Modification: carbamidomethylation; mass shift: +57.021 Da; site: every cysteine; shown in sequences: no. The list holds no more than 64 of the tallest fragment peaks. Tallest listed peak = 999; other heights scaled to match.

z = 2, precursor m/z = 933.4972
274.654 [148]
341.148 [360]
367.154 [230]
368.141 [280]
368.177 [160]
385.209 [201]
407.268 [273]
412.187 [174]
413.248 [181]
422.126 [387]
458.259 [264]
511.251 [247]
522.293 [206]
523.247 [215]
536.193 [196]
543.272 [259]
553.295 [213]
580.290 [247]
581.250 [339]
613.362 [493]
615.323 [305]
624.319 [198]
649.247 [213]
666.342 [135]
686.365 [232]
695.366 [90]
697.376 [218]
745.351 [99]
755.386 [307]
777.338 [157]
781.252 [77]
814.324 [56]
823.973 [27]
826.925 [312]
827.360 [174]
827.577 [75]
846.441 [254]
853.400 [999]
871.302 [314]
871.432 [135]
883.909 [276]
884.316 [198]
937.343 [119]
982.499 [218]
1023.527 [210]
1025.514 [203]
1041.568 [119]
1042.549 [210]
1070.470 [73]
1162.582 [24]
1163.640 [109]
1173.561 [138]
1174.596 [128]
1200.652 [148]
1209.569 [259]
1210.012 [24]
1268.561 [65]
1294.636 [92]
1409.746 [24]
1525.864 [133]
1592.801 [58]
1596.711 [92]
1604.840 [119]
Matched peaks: 613.362 y6, 341.148 b4, 755.386 b8, 511.251 b6, 1023.527 y10-NH3, 412.187 b5, 1525.864 y15, 1604.840 b17-H2O
Match: DPGAAVMLADLAQQAGLPK
Estimated confidence: fairly confident, 90%
Elemental formula: C81H136N22O26S
Error: +4.4 ppm
Share of listed intensity explained: 16%
Bonds covered: 5 of 18
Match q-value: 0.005
Source protein: methylmalonate-semialdehyde dehydrogenase (CoA acylating) (CHLRE_16g675650v5, A8J3L9)
Taxon: Chlamydomonas reinhardtii
Neutral mass: 1864.980 Da
Order not fixed by the main ion series: D1-A4, M7-L8, A9-Q13, Q14-K19

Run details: Organism(s): Chlamydomonas reinhardtii. Sample details: material: purified mitochondria; extract: immunoprecipitation eluate. Enzyme: trypsin. Instrument = Q Exactive.